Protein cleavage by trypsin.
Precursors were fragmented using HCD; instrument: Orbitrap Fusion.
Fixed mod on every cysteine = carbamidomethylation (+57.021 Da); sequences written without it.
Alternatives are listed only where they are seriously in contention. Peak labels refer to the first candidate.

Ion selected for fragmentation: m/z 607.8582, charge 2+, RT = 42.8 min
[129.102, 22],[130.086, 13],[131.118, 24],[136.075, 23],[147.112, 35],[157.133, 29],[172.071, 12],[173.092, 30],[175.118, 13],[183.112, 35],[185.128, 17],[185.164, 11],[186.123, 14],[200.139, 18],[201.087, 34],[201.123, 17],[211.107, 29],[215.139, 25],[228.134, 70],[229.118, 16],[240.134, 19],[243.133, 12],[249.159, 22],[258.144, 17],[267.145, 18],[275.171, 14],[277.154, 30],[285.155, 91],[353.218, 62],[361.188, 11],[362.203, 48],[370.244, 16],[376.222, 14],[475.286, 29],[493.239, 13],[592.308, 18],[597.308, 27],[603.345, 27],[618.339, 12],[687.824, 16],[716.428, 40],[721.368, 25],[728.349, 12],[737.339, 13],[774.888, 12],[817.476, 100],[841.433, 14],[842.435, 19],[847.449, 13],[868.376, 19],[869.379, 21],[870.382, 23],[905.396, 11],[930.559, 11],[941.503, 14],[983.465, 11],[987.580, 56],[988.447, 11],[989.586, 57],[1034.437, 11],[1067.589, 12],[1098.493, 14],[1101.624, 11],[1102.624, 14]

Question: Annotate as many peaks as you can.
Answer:
147.112,y1 +K
275.171,y2 +Q
362.203,y3 +S
475.286,y4 +L
603.345,y5 +Q
716.428,y6 +L
817.476,y7 +T
930.559,y8 +L
987.580,y9 +G
1101.624,y10 +N
228.134,b2 +LN
285.155,b3 +G
129.102,y1-18
130.086,y1-17
258.144,y2-17
211.107,b2-17
267.145,b3-18
200.139,a2
172.071,int(NG)
183.112,int(LS-18)
201.123,int(LS)
215.139,int(LT)
1102.624,y10+i

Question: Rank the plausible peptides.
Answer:
1. LNGLTLQLSQK (99%)

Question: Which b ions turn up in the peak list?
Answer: b2 and b3.

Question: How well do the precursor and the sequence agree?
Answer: theoretical_mz=607.8588; error=-1.0 ppm.

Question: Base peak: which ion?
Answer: The signal at m/z 817.476 corresponds to y7, namely the last 7 residues (TLQLSQK), charge 1+.

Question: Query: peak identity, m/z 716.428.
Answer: At m/z 716.428: y6, corresponding to the last 6 residues (LQLSQK), charge 1+.